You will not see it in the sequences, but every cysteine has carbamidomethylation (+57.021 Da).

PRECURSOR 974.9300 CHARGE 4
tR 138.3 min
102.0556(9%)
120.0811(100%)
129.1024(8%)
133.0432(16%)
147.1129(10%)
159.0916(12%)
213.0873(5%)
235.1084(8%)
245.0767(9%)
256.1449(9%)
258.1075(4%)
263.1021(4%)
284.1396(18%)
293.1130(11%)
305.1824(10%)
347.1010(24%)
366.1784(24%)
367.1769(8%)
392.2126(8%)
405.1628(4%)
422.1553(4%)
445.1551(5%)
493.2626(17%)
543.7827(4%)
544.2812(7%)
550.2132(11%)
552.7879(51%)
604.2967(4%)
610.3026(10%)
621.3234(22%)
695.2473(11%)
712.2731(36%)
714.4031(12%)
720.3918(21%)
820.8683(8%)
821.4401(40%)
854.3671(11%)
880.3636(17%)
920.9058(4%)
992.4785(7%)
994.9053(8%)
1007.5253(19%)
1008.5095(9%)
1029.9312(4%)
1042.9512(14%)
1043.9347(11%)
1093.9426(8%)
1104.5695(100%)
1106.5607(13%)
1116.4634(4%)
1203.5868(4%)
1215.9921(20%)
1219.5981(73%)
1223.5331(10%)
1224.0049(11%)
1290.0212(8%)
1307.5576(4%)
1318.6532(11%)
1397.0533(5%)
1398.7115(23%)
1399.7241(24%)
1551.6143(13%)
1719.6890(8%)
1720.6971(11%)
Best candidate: ADCPPGNPAPTSNHGPDATEAEEDFVDPWTVQTSSAK via the M+1 peak
Match probability: 0.65
Other possibilities: ADCPPGNPAPTSN[+0.9840]HGPDATEAEEDFVDPWTVQTSSAK (0.20)
From protein: Tryptophan--tRNA ligase, cytoplasmic (WARS1, P23381); Protein positions: 60-96; Observed mass: 3895.691 Da (M+1 peak)
What each peak is, assuming the first: y1+ = 147.11, y3+ = 305.18, y4+ = 392.21, y5+ = 493.26, y6+ = 621.32, y7+ = 720.39, y8+ = 821.44, y9+ = 1007.53, y10+ = 1104.57, y10++ = 552.79, y11+ = 1219.60, y11++ = 610.30, b3+ = 347.10, b7+ = 712.27, b9+ = 880.36, b24++ = 1215.99, y1-H2O+ = 129.10, y6-NH3+ = 604.30, y10-H2O++ = 543.78, y10-NH3++ = 544.28, b7-NH3+ = 695.25, PD internal = 213.09, DF-CO internal = 235.11, ED internal = 245.08, PW-CO internal = 256.14, DF internal = 263.10, PW internal = 284.14, PPGN internal = 366.18, AEED internal = 445.16, imm E = 102.06, imm F = 120.08, imm C(cam) = 133.04, imm W = 159.09

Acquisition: The sample under study is from Homo sapiens. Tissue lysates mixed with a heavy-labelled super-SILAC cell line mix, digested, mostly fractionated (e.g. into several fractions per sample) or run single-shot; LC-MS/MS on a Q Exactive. Recorded for this sample: strain: MCF7; material: cell line. Digested with trypsin. For these spectra the fragmentation method was HCD.